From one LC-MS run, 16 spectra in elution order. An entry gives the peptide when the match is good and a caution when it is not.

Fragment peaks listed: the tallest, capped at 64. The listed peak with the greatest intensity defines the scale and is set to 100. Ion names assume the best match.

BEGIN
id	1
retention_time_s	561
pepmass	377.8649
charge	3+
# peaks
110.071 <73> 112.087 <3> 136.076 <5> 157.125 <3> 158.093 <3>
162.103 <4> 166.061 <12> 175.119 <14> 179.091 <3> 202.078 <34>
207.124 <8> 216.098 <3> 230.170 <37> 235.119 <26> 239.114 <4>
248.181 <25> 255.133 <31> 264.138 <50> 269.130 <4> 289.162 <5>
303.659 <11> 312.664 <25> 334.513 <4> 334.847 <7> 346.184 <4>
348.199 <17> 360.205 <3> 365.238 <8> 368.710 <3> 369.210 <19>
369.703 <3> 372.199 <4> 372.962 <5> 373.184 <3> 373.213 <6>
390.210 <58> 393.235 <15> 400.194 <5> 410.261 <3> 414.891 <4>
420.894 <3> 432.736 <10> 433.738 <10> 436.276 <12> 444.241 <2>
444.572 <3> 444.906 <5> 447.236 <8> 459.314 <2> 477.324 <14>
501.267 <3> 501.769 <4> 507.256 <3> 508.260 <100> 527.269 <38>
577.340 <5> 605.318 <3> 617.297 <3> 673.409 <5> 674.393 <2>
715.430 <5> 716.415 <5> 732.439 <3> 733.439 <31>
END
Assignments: 110.071 is imm H | 112.087 is imm R-NH3 | 136.076 is imm Y | 158.093 is y1-NH3 | 175.119 is y1 | 207.124 is internal-PH-CO | 216.098 is internal-TN | 230.170 is whole tag | 235.119 is internal-PH | 239.114 is internal-HT | 255.133 is y4-H2O 2+ | 264.138 is y4 2+ | 289.162 is y2 | 303.659 is y5-H2O 2+ | 312.664 is y5 2+ | 365.238 is a1 | 372.199 is y3-H2O | 373.184 is y3-NH3 | 390.210 is y3 | 393.235 is b1 | 508.260 is b2 | 527.269 is y4 | 605.318 is b3
Hits:
- (+229.16)-YDPHTNR [moderate, 80%]

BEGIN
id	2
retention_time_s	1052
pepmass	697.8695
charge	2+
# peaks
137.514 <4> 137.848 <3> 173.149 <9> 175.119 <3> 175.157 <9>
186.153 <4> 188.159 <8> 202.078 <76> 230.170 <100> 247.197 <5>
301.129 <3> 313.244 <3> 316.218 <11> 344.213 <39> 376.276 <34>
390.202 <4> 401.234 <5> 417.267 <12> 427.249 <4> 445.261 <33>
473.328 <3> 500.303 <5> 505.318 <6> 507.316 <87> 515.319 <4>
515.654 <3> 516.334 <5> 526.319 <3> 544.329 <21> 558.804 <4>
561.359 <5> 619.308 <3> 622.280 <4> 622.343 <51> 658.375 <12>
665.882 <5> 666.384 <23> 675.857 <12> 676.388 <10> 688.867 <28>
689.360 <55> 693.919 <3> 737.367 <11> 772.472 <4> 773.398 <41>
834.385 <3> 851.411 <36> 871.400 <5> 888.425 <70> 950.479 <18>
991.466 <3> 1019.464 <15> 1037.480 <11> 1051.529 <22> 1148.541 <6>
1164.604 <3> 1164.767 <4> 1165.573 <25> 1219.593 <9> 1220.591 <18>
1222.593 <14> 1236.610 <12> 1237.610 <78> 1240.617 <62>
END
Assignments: 230.170 is whole tag | 316.218 is a1 | 344.213 is b1 | 376.276 is y1 | 417.267 is a2 | 427.249 is b2-H2O | 445.261 is b2 | 507.316 is y2 | 516.334 is a3 | 526.319 is b3-H2O | 544.329 is b3 | 622.343 is y3 | 658.375 is b4 | 688.867 is prec-H2O 2+ | 689.360 is prec-NH3 2+ | 737.367 is y4 | 773.398 is b5 | 834.385 is y5-NH3 | 851.411 is y5 | 871.400 is b6-NH3 | 888.425 is b6 | 950.479 is y6 | 991.466 is a7 | 1019.464 is b7 | 1051.529 is y7
Hits:
- (+229.16)-NTVNDDMK(+229.16) [very high, 99%]

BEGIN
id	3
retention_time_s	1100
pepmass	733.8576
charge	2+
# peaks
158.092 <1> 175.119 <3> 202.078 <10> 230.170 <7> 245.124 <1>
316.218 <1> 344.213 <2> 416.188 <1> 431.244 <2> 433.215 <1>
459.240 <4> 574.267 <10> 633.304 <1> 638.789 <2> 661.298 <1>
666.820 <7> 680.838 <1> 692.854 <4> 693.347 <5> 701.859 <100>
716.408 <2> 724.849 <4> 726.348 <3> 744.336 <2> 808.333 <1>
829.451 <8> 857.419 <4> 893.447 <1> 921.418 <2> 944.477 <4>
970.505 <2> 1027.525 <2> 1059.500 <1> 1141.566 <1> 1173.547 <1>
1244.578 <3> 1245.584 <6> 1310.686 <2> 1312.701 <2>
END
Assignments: 158.092 is y1-NH3 | 175.119 is y1 | 230.170 is whole tag | 245.124 is y2-NH3 | 316.218 is a1 | 344.213 is b1 | 416.188 is y4-NH3 | 431.244 is a2 | 433.215 is y4 | 459.240 is b2 | 574.267 is b3 | 633.304 is a4 | 661.298 is b4 | 701.859 is prec-CH4SO 2+ | 724.849 is prec-H2O 2+ | 744.336 is b5-CH4SO | 808.333 is b5 | 829.451 is y8-CH4SO | 857.419 is b6-CH4SO | 893.447 is y8 | 921.418 is b6 | 944.477 is y9-CH4SO | 970.505 is b7-CH4SO | 1027.525 is b8-CH4SO | 1059.500 is y10-CH4SO | 1141.566 is b9-CH4SO
Hits:
- (+229.16)-NDDSM(+15.99)LLGNSR [very high, 98%]

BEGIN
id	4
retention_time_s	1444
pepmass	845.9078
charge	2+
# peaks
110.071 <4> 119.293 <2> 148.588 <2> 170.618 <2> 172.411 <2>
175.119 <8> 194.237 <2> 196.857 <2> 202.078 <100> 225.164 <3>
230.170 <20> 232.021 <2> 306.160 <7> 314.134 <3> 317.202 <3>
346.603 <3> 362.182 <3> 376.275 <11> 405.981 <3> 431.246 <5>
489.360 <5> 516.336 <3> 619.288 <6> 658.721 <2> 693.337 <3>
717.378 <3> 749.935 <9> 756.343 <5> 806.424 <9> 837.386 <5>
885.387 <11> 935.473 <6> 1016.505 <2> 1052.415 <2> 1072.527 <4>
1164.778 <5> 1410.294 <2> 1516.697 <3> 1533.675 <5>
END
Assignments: 110.071 is imm H | 175.119 is y1 | 230.170 is whole tag | 306.160 is y2 | 314.134 is internal-PSE | 317.202 is b1 | 431.246 is b2 | 516.336 is a3 | 619.288 is y5 | 693.337 is b10 2+ | 756.343 is y6 | 806.424 is b5 | 837.386 is prec-NH3 2+ | 885.387 is y7 | 935.473 is b6 | 1072.527 is b7 | 1516.697 is b11
Hits:
- (+229.16)-SNIFDEHPSEMR [high, 90%]

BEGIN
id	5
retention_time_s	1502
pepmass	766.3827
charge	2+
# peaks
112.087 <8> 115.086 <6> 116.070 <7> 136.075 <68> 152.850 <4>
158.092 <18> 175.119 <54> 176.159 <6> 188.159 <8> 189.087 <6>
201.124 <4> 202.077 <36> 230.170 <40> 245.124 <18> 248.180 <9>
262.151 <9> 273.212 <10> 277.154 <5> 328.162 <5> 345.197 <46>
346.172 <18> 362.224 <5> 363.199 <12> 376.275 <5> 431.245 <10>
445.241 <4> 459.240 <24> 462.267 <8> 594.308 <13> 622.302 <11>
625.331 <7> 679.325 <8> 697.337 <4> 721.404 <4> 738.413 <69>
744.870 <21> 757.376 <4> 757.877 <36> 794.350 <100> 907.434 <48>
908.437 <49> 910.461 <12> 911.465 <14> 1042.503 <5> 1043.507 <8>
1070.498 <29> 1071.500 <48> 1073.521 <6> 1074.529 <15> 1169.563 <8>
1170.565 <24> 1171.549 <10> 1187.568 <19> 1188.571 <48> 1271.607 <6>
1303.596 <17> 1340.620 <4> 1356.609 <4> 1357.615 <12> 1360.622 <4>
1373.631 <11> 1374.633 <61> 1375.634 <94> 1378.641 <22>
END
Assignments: 112.087 is imm R-NH3 | 136.075 is imm Y | 158.092 is y1-NH3 | 175.119 is y1 | 189.087 is internal-TS | 201.124 is internal-VT | 230.170 is whole tag | 245.124 is y2-NH3 | 262.151 is y2 | 277.154 is internal-LY | 345.197 is b1 | 346.172 is y3-NH3 | 363.199 is y3 | 431.245 is a2 | 445.241 is y4-NH3 | 459.240 is b2 | 462.267 is y4 | 594.308 is a3 | 622.302 is b3 | 625.331 is y5 | 679.325 is b4 | 738.413 is y6 | 757.376 is prec-H2O 2+ | 794.350 is b5 | 907.434 is b6 | 908.437 is b6 13C | 910.461 is y8 | 1042.503 is a7 | 1070.498 is b7 | 1073.521 is y9 | 1169.563 is b8 | 1187.568 is y10 | 1340.620 is b10-NH3
Hits:
- (+229.16)-DNYGDLYVTSR [very high, 99%]

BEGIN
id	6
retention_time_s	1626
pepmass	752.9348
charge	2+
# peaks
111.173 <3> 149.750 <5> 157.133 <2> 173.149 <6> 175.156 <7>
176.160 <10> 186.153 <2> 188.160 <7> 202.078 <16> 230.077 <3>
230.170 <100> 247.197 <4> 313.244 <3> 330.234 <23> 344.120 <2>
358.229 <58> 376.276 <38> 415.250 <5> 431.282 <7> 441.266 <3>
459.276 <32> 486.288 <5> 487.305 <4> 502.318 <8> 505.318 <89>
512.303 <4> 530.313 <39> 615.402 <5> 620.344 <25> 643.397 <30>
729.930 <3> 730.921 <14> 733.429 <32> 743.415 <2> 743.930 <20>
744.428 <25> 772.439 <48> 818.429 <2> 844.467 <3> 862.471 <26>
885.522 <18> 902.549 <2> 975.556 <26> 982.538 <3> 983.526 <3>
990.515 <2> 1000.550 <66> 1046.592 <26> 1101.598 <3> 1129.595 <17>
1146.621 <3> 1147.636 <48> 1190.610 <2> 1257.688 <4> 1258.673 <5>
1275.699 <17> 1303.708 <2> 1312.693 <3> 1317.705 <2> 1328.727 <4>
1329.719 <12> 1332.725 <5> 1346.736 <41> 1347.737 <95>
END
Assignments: 230.170 is whole tag | 330.234 is a1 | 358.229 is b1 | 376.276 is y1 | 431.282 is a2 | 441.266 is b2-H2O | 459.276 is b2 | 487.305 is y2-H2O | 502.318 is a3 | 505.318 is y2 | 512.303 is b3-H2O | 530.313 is b3 | 615.402 is a4 | 620.344 is y3 | 643.397 is b4 | 733.429 is y4 | 743.930 is prec-H2O 2+ | 744.428 is prec-NH3 2+ | 772.439 is b5 | 844.467 is y5-H2O | 862.471 is y5 | 885.522 is b6 | 975.556 is y6 | 982.538 is b7-H2O | 983.526 is b7-NH3 | 1000.550 is b7 | 1046.592 is y7 | 1101.598 is a8 | 1129.595 is b8 | 1147.636 is y8
Hits:
- (+229.16)-QTALELDEK(+229.16) [very high, 99%]

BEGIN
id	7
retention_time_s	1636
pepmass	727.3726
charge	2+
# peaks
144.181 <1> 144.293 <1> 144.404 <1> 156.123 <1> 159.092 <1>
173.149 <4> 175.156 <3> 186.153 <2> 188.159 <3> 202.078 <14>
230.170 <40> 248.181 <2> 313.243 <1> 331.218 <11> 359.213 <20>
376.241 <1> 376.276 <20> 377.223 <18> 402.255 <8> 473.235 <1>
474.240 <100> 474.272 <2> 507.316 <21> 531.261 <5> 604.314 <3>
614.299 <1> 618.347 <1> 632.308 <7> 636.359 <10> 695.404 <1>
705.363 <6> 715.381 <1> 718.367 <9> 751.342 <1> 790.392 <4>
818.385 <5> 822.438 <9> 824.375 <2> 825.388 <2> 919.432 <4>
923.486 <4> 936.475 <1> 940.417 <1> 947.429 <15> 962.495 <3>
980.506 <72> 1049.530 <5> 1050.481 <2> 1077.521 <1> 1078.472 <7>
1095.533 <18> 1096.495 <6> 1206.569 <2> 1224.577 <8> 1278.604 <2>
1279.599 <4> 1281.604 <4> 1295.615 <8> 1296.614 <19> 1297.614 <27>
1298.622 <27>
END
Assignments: 159.092 is imm W | 230.170 is whole tag | 331.218 is a1 | 359.213 is b1 | 376.276 is y1 | 474.240 is b2 | 507.316 is y2 | 531.261 is b3 | 604.314 is a4 | 614.299 is b4-H2O | 618.347 is y3-H2O | 632.308 is b4 | 636.359 is y3 | 718.367 is prec-H2O 2+ | 790.392 is a5 | 818.385 is b5 | 822.438 is y4 | 919.432 is a6 | 923.486 is y5 | 947.429 is b6 | 962.495 is y6-H2O | 980.506 is y6 | 1050.481 is a7 | 1077.521 is y7-H2O | 1078.472 is b7 | 1095.533 is y7
Hits:
- (+229.16)-EDGTWEMK(+229.16) [very high, 99%]

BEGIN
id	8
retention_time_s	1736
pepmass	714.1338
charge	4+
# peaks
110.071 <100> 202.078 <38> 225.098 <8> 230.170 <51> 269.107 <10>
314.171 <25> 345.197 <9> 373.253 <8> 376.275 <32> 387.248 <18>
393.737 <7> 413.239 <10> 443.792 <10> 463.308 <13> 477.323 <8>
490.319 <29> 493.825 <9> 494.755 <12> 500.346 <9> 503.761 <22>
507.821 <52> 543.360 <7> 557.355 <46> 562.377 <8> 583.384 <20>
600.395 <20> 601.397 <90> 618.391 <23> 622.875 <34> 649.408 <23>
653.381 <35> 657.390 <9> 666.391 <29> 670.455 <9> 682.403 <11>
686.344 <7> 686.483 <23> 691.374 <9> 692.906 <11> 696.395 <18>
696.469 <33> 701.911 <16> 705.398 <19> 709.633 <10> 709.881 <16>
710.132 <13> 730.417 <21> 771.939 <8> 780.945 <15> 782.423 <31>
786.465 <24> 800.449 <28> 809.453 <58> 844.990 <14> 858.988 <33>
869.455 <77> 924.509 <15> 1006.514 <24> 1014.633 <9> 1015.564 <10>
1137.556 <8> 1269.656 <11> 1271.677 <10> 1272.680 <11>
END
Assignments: 110.071 is imm H | 225.098 is internal-HS | 230.170 is whole tag | 269.107 is internal-MH | 376.275 is y1 | 387.248 is b3 2+ | 443.792 is b4 2+ | 490.319 is y2 | 494.755 is y6-H2O 2+ | 503.761 is y6 2+ | 507.821 is b5 2+ | 557.355 is b6 2+ | 622.875 is b7 2+ | 653.381 is y3 | 657.390 is b8-H2O 2+ | 666.391 is b8 2+ | 691.374 is b16 3+ | 692.906 is b9-H2O 2+ | 701.911 is b9 2+ | 709.633 is prec-H2O 4+ | 709.881 is prec-NH3 4+ | 710.132 is prec-NH3 4+ 13C | 730.417 is b10 2+ | 771.939 is b11-H2O 2+ | 780.945 is b11 2+ | 782.423 is y4 | 800.449 is b12-H2O 2+ | 809.453 is b12 2+ | 858.988 is b13 2+ | 869.455 is y5 | 924.509 is b14 2+ | 1006.514 is y6 | 1014.633 is b5 | 1137.556 is y7
Hits:
- (+229.16)-K(+229.16)GEIQVMSAGTGVMHSEYNK(+229.16) [very high, 99%]

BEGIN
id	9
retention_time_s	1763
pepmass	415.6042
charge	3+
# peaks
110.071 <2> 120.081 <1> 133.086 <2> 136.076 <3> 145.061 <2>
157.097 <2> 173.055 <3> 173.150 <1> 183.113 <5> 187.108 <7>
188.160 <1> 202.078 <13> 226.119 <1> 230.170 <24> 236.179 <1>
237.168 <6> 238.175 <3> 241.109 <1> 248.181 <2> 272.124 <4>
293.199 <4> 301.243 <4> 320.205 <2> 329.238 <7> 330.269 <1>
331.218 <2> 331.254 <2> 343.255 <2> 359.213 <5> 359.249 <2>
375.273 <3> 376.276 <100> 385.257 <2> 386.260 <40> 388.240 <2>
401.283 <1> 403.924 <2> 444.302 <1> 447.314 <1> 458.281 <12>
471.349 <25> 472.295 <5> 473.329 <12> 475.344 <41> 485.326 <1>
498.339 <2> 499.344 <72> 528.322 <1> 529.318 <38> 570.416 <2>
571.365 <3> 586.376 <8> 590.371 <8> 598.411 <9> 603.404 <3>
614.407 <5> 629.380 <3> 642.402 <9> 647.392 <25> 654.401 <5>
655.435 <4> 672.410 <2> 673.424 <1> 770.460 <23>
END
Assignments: 145.061 is internal-GD-CO | 157.097 is internal-VG | 173.055 is internal-GD | 230.170 is whole tag | 238.175 is y2 2+ | 272.124 is internal-VGD | 301.243 is a1 | 329.238 is b1 | 359.249 is y1-NH3 | 376.276 is y1 | 386.260 is b2 | 471.349 is a3 | 475.344 is y2 | 499.344 is b3 | 570.416 is a4 | 590.371 is y3 | 598.411 is b4 | 629.380 is y4-H2O | 647.392 is y4 | 655.435 is b5 | 770.460 is b6
Hits:
- (+229.16)-VGIVGDVK(+229.16) [high, 95%]

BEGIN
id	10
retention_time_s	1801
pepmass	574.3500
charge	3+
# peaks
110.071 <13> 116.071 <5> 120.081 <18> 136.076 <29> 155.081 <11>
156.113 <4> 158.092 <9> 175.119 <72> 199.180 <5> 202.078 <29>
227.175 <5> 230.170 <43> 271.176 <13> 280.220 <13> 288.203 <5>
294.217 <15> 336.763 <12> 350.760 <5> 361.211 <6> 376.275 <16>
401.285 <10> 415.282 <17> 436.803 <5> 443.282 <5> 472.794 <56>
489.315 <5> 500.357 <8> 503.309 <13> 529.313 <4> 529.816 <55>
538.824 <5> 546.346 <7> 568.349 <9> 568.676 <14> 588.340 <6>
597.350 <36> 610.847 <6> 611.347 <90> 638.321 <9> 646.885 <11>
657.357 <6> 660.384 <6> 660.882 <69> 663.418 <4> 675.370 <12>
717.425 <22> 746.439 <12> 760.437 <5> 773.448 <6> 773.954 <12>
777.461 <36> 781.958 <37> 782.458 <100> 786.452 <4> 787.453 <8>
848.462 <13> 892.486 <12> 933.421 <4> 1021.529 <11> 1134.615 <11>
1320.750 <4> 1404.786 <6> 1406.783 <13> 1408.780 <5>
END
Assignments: 136.076 is imm Y | 158.092 is y1-NH3 | 175.119 is y1 | 199.180 is internal-IL-CO | 227.175 is internal-IL | 230.170 is whole tag | 271.176 is y2-NH3 | 288.203 is y2 | 294.217 is b1 2+ | 350.760 is b2 2+ | 401.285 is y3 | 415.282 is b3 2+ | 472.794 is b4 2+ | 500.357 is y4 | 529.816 is b5 2+ | 568.349 is prec-H2O 3+ | 568.676 is prec-NH3 3+ | 611.347 is b6 2+ | 660.882 is b7 2+ | 663.418 is y5 | 717.425 is b8 2+ | 760.437 is y6-NH3 | 777.461 is y6 | 892.486 is y7 | 1021.529 is y8 | 1134.615 is y9 | 1320.750 is b7
Hits:
- (+229.16)-K(+229.16)IEDNYVILR [very high, 99%]

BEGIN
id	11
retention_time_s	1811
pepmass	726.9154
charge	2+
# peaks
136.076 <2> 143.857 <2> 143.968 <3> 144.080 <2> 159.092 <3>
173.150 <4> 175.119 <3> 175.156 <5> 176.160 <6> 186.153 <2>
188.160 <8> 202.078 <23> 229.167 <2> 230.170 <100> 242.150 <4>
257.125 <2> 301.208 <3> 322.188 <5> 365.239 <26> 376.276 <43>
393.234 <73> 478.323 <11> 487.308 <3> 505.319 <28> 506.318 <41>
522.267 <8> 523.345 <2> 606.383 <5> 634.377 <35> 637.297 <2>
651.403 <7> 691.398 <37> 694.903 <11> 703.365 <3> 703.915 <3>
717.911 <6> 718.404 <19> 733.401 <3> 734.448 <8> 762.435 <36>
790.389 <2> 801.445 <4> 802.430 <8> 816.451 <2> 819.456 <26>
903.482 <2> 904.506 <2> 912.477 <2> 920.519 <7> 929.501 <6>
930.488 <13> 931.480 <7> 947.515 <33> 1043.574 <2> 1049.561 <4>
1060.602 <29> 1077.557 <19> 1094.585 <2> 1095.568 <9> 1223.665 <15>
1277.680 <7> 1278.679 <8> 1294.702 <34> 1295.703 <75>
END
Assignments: 136.076 is imm Y | 159.092 is imm W | 230.170 is whole tag | 242.150 is internal-IQ | 257.125 is internal-QQ | 365.239 is a1 | 376.276 is y1 | 393.234 is b1 | 478.323 is a2 | 487.308 is y2-H2O | 505.319 is y2 | 506.318 is b2 | 606.383 is a3 | 634.377 is b3 | 691.398 is y3 | 717.911 is prec-H2O 2+ | 718.404 is prec-NH3 2+ | 762.435 is b4 | 801.445 is y4-H2O | 802.430 is y4-NH3 | 819.456 is y4 | 929.501 is y5-H2O | 931.480 is b5-NH3 | 947.515 is y5 | 1043.574 is y6-NH3 | 1049.561 is a6 | 1060.602 is y6 | 1077.557 is b6
Hits:
- (+229.16)-YIQQWEK(+229.16) [high, 95%]

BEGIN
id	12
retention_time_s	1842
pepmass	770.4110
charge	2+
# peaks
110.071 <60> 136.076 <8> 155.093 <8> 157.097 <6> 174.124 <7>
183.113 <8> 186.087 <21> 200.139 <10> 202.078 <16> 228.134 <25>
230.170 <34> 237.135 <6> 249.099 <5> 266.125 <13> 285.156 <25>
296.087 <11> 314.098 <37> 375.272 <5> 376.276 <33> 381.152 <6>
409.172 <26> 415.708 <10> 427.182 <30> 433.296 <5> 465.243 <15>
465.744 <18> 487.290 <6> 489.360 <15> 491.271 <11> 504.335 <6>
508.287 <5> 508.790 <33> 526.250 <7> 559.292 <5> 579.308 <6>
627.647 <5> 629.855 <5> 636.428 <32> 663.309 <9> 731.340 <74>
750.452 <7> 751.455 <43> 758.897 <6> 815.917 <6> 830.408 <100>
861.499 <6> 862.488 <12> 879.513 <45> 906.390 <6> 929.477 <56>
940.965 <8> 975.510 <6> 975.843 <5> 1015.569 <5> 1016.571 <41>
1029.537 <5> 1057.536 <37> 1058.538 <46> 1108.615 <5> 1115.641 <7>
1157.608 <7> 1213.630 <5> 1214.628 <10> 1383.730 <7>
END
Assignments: no ion series assigned
Hits: none found

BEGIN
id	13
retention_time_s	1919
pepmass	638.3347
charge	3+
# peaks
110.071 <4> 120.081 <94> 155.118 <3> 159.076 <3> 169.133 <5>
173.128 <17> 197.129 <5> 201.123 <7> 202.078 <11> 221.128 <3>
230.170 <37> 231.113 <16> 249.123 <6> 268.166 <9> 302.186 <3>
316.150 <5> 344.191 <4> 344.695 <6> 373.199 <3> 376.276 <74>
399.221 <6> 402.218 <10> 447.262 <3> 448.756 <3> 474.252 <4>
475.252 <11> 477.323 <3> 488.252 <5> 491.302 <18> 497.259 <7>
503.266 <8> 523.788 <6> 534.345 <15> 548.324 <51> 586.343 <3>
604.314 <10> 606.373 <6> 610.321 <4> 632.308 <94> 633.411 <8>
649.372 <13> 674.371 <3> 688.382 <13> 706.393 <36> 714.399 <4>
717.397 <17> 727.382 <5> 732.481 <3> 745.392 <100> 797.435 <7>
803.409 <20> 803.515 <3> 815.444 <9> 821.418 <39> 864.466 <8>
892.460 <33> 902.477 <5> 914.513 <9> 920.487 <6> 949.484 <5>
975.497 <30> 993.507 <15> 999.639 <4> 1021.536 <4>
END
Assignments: 120.081 is imm F | 159.076 is internal-GT | 173.128 is internal-TV-CO | 201.123 is internal-TV | 221.128 is internal-FT-CO | 230.170 is whole tag | 231.113 is internal-FT-H2O | 249.123 is internal-FT | 316.150 is internal-TVD | 344.695 is y5-H2O 2+ | 376.276 is y1 | 402.218 is b2 | 491.302 is y2 | 503.266 is b3 | 548.324 is y3 | 604.314 is a4 | 632.308 is b4 | 649.372 is y4 | 688.382 is y5-H2O | 706.393 is y5 | 717.397 is a5 | 727.382 is b5-H2O | 745.392 is b5 | 803.409 is y6-H2O | 821.418 is y6 | 864.466 is a6 | 892.460 is b6 | 902.477 is y7-H2O | 920.487 is y7 | 975.497 is b7-H2O | 993.507 is b7 | 1021.536 is y8
Hits:
- (+229.16)-GDTELFTVDGTGDK(+229.16) [very high, 99%]

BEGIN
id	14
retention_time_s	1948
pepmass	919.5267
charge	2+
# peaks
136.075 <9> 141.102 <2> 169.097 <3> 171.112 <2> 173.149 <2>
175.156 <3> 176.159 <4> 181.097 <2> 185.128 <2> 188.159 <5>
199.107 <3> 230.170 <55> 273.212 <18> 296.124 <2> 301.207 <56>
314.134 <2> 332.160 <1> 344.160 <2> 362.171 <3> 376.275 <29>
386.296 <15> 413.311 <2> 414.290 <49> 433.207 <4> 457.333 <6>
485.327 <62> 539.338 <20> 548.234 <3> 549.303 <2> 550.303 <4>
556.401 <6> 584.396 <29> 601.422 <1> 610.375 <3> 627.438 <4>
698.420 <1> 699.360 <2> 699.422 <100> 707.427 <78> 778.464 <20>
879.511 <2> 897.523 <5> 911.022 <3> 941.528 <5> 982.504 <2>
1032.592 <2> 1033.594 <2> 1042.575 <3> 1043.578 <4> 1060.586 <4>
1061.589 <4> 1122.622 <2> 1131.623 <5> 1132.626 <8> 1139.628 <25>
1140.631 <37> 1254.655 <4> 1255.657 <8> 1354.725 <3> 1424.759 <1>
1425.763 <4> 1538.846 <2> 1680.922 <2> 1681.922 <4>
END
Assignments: 136.075 is imm Y | 141.102 is internal-AP-CO | 169.097 is internal-AP | 171.112 is internal-AV | 181.097 is internal-PT-H2O | 185.128 is internal-IA | 199.107 is internal-PT | 230.170 is whole tag | 273.212 is a1 | 296.124 is internal-DPT-H2O | 301.207 is b1 | 314.134 is internal-DPT | 332.160 is internal-YAP | 344.160 is internal-PTY-H2O | 362.171 is internal-PTY | 376.275 is y1 | 386.296 is a2 | 414.290 is b2 | 433.207 is internal-PTYA | 457.333 is a3 | 485.327 is b3 | 539.338 is y2 | 556.401 is a4 | 584.396 is b4 | 610.375 is y3 | 699.422 is b5 | 707.427 is y4 | 778.464 is y5 | 879.511 is b7-H2O | 897.523 is b7 | 941.528 is y6 | 1032.592 is a8 | 1033.594 is a8 13C | 1042.575 is y7 | 1043.578 is y7 13C | 1060.586 is b8 | 1061.589 is b8 13C | 1131.623 is b9 | 1139.628 is y8 | 1254.655 is y9 | 1424.759 is y11
Hits:
- (+229.16)-AIAVDPTYAPAYK(+229.16) [very high, 99%]

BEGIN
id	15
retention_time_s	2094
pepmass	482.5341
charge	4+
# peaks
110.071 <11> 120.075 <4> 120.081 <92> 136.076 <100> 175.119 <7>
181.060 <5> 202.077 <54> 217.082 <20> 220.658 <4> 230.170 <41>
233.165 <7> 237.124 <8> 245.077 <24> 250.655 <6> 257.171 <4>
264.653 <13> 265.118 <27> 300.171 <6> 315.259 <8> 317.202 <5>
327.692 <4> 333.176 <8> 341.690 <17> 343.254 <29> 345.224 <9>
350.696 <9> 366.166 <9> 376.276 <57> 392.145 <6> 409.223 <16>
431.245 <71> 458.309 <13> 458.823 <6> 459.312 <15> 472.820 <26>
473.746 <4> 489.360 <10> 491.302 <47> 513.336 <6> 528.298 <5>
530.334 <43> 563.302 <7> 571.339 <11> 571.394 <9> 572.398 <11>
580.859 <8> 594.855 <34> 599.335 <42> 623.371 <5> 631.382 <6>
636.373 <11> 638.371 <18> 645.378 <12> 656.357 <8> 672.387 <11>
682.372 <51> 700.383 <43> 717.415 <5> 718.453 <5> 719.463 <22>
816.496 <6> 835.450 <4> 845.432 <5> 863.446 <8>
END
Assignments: 120.081 is imm F | 230.170 is whole tag | 315.259 is a1 | 343.254 is b1 | 376.276 is y1 | 472.820 is b4 2+ | 491.302 is y2 | 530.334 is b5 2+ | 594.855 is b6 2+ | 636.373 is b7-H2O 2+ | 638.371 is y3 | 645.378 is b7 2+ | 717.415 is internal-PFK(+229.16)D
Hits:
- (+229.16)-LPFK(+229.16)DETFDK(+229.16) [very high, 98%]

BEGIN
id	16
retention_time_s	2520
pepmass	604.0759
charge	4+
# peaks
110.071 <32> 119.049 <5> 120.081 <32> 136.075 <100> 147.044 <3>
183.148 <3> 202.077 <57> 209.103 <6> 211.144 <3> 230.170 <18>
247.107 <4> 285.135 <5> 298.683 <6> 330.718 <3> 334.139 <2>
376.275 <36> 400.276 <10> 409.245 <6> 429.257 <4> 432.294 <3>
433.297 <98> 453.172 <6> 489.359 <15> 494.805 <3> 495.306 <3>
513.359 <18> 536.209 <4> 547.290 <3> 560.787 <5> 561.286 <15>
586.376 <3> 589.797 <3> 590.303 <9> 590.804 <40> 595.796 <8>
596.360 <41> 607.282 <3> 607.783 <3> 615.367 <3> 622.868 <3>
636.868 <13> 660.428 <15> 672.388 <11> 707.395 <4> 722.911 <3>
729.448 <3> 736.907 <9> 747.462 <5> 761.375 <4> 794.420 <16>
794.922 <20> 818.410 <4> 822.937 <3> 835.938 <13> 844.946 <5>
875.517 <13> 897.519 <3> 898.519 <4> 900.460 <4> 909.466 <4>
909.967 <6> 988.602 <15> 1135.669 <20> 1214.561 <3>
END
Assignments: 110.071 is imm H | 120.081 is imm F | 136.075 is imm Y | 209.103 is internal-HA | 230.170 is whole tag | 285.135 is internal-FH | 298.683 is y3 2+ | 376.275 is y1 | 400.276 is b2 | 433.297 is y2 | 453.172 is internal-HAED | 513.359 is b3 | 596.360 is y3 | 636.868 is b9 2+ | 660.428 is b4 | 672.388 is b10 2+ | 707.395 is y4-H2O | 729.448 is b5-H2O | 736.907 is b11 2+ | 747.462 is b5 | 761.375 is y11-NH3 2+ | 794.420 is b12 2+ | 794.922 is b12 2+ 13C | 835.938 is b13-H2O 2+ | 844.946 is b13 2+ | 875.517 is b6 | 900.460 is b14-H2O 2+ | 909.466 is b14 2+ | 909.967 is b14 2+ 13C | 988.602 is b7 | 1135.669 is b8
Hits:
- (+229.16)-GILFSQLFHAEDTEYGK(+229.16) [very high, 99%]

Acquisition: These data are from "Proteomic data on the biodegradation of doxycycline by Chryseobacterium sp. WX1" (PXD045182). Species sampled: Chryseobacterium sp. P567. Conditions of this sample: strain: WX1; material: cells; time: 24 h; medium: doxycycline degradation medium. The digestion used trypsin. Instrument: Orbitrap Exploris 480; fragmentation: HCD.